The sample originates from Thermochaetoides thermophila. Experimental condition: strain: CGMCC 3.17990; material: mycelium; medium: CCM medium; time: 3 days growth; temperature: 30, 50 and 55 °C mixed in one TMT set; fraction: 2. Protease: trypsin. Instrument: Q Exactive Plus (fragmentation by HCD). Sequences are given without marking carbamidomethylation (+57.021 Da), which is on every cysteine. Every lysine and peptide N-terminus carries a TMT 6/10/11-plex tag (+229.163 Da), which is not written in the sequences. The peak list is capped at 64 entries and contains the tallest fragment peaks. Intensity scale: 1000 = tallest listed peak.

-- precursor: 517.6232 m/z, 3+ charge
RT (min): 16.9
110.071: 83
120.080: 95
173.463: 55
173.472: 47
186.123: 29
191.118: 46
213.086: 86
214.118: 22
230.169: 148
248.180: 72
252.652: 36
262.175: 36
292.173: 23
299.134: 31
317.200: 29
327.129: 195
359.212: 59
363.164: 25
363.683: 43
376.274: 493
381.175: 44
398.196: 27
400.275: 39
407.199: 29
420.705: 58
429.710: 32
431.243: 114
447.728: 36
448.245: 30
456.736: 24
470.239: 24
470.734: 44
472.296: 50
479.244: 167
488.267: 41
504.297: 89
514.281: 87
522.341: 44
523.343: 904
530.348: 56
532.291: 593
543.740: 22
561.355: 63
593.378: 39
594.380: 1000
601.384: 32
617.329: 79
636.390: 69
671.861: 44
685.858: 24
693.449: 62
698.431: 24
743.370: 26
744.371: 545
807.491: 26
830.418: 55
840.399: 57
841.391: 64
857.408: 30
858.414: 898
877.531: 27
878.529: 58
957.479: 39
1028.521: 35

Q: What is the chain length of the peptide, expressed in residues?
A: 10 residues in total.

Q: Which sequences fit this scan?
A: SNTPN[+0.9840]NVAFK
Chance of being right: 98%

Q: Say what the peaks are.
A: 376.27: y1 | 523.34: y2 | 262.18: y2^2 | 594.38: y3 | 693.45: y4 | 807.49: y5 | 317.20: b1 | 431.24: b2 | 532.29: b3 | 744.37: b5 | 858.41: b6 | 957.48: b7 | 1028.52: b8 | 514.28: b3-H2O | 840.40: b6-H2O | 841.39: b6-NH3 | 504.30: a3 | 830.42: a6 | 186.12: internal NV-CO | 213.09: internal PN[+0.9840] | 214.12: internal NV | 327.13: internal PN[+0.9840]N | 120.08: imm F | 230.17: tag ion

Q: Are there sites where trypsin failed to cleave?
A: It has none.

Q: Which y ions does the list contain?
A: y1, y2, y3, y4 and y5.

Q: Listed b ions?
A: b1, b2, b3, b5, b6, b7 and b8.